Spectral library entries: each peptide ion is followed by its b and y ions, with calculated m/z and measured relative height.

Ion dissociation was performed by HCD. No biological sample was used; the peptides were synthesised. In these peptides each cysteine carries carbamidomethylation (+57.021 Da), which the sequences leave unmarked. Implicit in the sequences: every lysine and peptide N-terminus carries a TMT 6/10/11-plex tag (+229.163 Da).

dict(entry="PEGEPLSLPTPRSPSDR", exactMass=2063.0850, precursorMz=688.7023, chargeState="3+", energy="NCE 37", peakList=[(175.119, 100, "y1+"), (290.146, 2, "y2+"), (407.712, 6, "y7++"), (456.266, 17, "b2+"), (474.231, 9, "y4+"), (506.762, 13, "y9++"), (513.287, 7, "b3+"), (561.263, 10, "y5+"), (563.304, 4, "y10++"), (606.820, 4, "y11++"), (642.330, 74, "b4+"), (663.362, 1, "y12++"), (711.889, 39, "y13++"), (739.382, 5, "b5+"), (752.422, 7, "b12++"), (776.410, 1, "y14++"), (795.938, 4, "b13++"), (804.921, 17, "y15++"), (814.417, 3, "y7+"), (852.466, 11, "b6+"), (869.442, 3, "y16++"), (939.498, 20, "b7+"), (945.494, 52, "b16++"), (1012.517, 3, "y9+"), (1052.583, 8, "b8+"), (1250.683, 2, "b10+")])

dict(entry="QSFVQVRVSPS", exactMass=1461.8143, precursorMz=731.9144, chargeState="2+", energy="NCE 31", peakList=[(203.103, 100, "y2+"), (290.135, 26, "y3+"), (358.229, 82, "b1+"), (445.261, 22, "b2+"), (537.817, 76, "b7++"), (545.304, 15, "y5+"), (587.351, 24, "b8++"), (592.329, 33, "b3+"), (630.867, 80, "b9++"), (644.373, 10, "y6+"), (691.398, 46, "b4+"), (772.431, 20, "y7+"), (819.456, 44, "b5+"), (871.500, 23, "y8+"), (918.525, 17, "b6+"), (1018.568, 19, "y9+"), (1105.600, 64, "y10+"), (1260.726, 6, "b9+")])

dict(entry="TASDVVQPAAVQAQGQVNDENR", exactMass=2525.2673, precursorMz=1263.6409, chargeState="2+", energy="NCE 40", peakList=[(175.119, 7, "y1+"), (289.162, 10, "y2+"), (331.218, 13, "b1+"), (402.255, 10, "b2+"), (418.204, 23, "y3+"), (489.287, 7, "b3+"), (533.231, 4, "y4+"), (604.314, 100, "b4+"), (647.274, 4, "y5+"), (703.382, 41, "b5+"), (746.343, 3, "y6+"), (802.451, 30, "b6+"), (874.401, 2, "y7+"), (930.509, 23, "b7+"), (1059.481, 3, "y9+"), (1098.599, 4, "b9+"), (1130.518, 6, "y10+"), (1169.636, 3, "b10+"), (1258.577, 5, "y11+"), (1268.705, 1, "b11+"), (1357.646, 5, "y12+"), (1396.763, 1, "b12+"), (1428.683, 5, "y13+"), (1499.720, 3, "y14+"), (1596.772, 27, "y15+"), (1724.831, 4, "y16+"), (1823.899, 4, "y17+"), (1922.968, 3, "y18+")])

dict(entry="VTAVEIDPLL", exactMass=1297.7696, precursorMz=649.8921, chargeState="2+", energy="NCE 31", peakList=[(132.102, 1, "y1+"), (245.186, 8, "y2+"), (329.239, 5, "b1+"), (342.239, 41, "y3+"), (430.286, 5, "b2+"), (457.266, 5, "y4+"), (501.323, 9, "b3+"), (600.392, 25, "b4+"), (729.434, 46, "b5+"), (842.518, 16, "b6+"), (957.545, 100, "b7+")])

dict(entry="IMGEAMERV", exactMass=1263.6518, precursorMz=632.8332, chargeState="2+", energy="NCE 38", peakList=[(118.086, 5, "y1+"), (274.187, 50, "y2+"), (343.254, 76, "b1+"), (403.230, 6, "y3+"), (474.295, 31, "b2+"), (531.316, 18, "b3+"), (534.270, 3, "y4+"), (574.294, 38, "b8++"), (605.308, 41, "y5+"), (660.359, 72, "b4+"), (731.396, 100, "b5+"), (734.350, 4, "y6+"), (791.372, 28, "y7+"), (862.436, 48, "b6+"), (922.412, 70, "y8+"), (991.479, 35, "b7+")])

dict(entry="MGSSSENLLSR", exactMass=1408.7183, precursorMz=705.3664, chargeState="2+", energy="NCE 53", peakList=[(175.119, 100, "y1+"), (262.151, 28, "y2+"), (361.211, 32, "b1+"), (375.235, 11, "y3+"), (418.232, 24, "b2+"), (488.319, 31, "y4+"), (505.264, 27, "b3+"), (592.296, 26, "b4+"), (602.362, 2, "y5+"), (679.328, 15, "b5+"), (808.371, 13, "b6+"), (922.414, 4, "b7+")])

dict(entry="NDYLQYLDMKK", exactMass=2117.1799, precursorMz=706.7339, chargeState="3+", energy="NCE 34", peakList=[(344.213, 7, "b1+"), (367.270, 3, "y2++"), (376.276, 14, "y1+"), (432.791, 100, "y3++"), (459.240, 30, "b2+"), (490.304, 11, "y4++"), (546.846, 5, "y5++"), (622.303, 13, "b3+"), (628.378, 9, "y6++"), (692.407, 12, "y7++"), (733.534, 4, "y2+"), (735.387, 12, "b4+"), (748.949, 6, "y8++"), (830.481, 22, "y9++"), (863.446, 13, "b5+"), (871.963, 5, "b10++"), (887.994, 6, "y10++"), (979.601, 6, "y4+"), (1026.509, 4, "b6+"), (1092.685, 3, "y5+"), (1139.593, 3, "b7+"), (1254.620, 12, "b8+")])

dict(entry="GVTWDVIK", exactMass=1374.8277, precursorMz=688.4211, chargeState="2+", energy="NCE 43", peakList=[(287.192, 84, "b1+"), (376.276, 100, "y1+"), (386.260, 66, "b2+"), (487.308, 43, "b3+"), (489.360, 40, "y2+"), (588.428, 40, "y3+"), (673.387, 8, "b4+"), (703.455, 16, "y4+"), (788.414, 94, "b5+"), (887.482, 20, "b6+"), (889.534, 9, "y5+"), (990.582, 8, "y6+"), (1000.567, 8, "b7+"), (1089.651, 1, "y7+")])

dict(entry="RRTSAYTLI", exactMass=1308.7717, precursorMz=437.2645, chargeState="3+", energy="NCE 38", peakList=[(132.102, 100, "y1+"), (245.186, 14, "y2+"), (271.690, 5, "b2++"), (365.730, 7, "b4++"), (386.271, 5, "b1+"), (401.248, 41, "b5++"), (462.761, 2, "y8++"), (482.780, 91, "b6++"), (533.304, 80, "b7++"), (589.846, 9, "b8++")])

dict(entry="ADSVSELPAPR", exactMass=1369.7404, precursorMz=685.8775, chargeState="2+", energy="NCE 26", peakList=[(175.119, 7, "y1+"), (272.172, 10, "y2+"), (301.207, 15, "b1+"), (416.234, 56, "b2+"), (440.262, 21, "y4+"), (503.266, 8, "b3+"), (553.346, 100, "y5+"), (602.335, 14, "b4+"), (682.388, 3, "y6+"), (689.367, 9, "b5+"), (769.420, 14, "y7+"), (818.409, 94, "b6+"), (868.489, 6, "y8+"), (931.493, 50, "b7+"), (955.521, 56, "y9+"), (1028.546, 3, "b8+"), (1070.548, 18, "y10+"), (1099.583, 29, "b9+"), (1196.636, 3, "b10+")])

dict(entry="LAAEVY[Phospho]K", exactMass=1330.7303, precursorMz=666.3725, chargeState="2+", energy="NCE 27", peakList=[(343.254, 100, "b1+"), (376.276, 21, "y1+"), (414.291, 68, "b2+"), (485.328, 67, "b3+"), (614.371, 59, "b4+"), (619.305, 30, "y2+"), (713.440, 26, "b5+"), (718.374, 46, "y3+"), (847.416, 17, "y4+"), (918.453, 42, "y5+"), (989.491, 64, "y6+")])

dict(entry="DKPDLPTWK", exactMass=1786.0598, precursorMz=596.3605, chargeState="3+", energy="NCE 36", peakList=[(345.197, 9, "b1+"), (351.731, 6, "b2++"), (376.276, 11, "y1+"), (380.731, 3, "y4++"), (457.771, 100, "b4++"), (514.313, 12, "b5++"), (562.355, 13, "y2+"), (562.839, 4, "b6++"), (613.363, 4, "b7++"), (663.403, 10, "y3+"), (702.455, 3, "b2+"), (706.403, 1, "b8++"), (721.942, 8, "y8++"), (760.456, 25, "y4+"), (873.540, 21, "y5+"), (914.535, 10, "b4+"), (988.567, 1, "y6+"), (1027.619, 4, "b5+"), (1085.619, 5, "y7+")])

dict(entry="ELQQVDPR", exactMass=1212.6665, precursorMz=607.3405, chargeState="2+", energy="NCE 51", peakList=[(175.119, 100, "y1+"), (272.172, 94, "y2+"), (359.213, 42, "b1+"), (472.297, 16, "b2+"), (600.355, 12, "b3+"), (728.414, 3, "b4+")])